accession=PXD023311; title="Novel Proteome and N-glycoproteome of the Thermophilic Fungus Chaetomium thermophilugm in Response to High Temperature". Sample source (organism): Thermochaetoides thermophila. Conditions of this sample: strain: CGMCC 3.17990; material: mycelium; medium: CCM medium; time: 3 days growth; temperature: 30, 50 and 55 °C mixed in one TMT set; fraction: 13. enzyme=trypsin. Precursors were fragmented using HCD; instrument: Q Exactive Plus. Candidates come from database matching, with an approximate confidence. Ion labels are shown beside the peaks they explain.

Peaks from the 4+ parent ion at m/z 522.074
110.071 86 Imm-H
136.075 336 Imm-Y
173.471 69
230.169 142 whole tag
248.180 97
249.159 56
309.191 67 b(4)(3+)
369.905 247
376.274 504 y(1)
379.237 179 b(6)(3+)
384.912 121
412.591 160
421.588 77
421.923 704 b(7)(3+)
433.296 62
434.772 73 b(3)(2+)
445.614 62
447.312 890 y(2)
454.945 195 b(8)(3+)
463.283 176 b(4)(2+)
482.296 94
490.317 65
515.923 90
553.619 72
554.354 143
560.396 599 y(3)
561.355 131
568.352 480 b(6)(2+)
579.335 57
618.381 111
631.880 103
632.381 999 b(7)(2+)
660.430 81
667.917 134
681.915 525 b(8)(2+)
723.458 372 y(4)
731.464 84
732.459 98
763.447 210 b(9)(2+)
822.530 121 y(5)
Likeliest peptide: [TMT6plex]-SH[Carbamidomethyl]K[TMT6plex]GPIQVYLAK[TMT6plex]
Probability: 75%
Alternatives: something unlisted (confidence 25%)